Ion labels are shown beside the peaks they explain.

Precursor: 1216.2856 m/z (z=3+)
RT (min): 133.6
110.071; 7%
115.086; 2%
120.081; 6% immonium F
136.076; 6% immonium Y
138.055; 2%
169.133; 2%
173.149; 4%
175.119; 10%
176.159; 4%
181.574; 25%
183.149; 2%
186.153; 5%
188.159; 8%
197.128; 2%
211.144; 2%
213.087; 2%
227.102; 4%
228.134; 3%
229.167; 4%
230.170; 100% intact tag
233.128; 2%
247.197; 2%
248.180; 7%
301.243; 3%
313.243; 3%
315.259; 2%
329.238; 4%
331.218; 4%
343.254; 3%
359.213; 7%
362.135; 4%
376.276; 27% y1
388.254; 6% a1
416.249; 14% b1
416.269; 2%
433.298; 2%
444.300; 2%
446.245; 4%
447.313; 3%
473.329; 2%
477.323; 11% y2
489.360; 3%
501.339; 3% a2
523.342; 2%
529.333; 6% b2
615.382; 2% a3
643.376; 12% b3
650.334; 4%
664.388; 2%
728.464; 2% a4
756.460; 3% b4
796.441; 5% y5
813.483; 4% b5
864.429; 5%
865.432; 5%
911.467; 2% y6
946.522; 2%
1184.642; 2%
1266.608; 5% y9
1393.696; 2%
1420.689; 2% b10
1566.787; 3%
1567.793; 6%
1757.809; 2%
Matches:
  (+229.16)-WINIGYEGEELK(+229.16)PYTEPEEDFGDTK(+229.16) | 90%
Chemical formula: C158[13C]12H251N32[15N]3O53; Calculated monoisotopic mass: 3645.8335 Da; Precursor mass error: +0.4 ppm; Backbone bonds with an ion: 11 of 24; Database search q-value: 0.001; Protein match: MAP/microtubule affinity-regulating kinase 4 (Mark4, Q8CIP4); Precursor neutral mass: 3645.835 Da

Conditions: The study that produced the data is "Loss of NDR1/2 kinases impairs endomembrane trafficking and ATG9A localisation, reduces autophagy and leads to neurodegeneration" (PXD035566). Taxon: Mus musculus. Sample conditions: strain: C57BL/6J background; material: hippocampus; time: postnatal day 20; extract: total proteome (phospho-enrichment flow-through), high-pH reversed-phase fraction; tmt mix: 5 control and 5 Ndr1/2 double knockout hippocampi; fraction: high-pH fraction 4. enzyme=trypsin. The measurements used Orbitrap Eclipse as the mass spectrometer and HCD for fragmentation.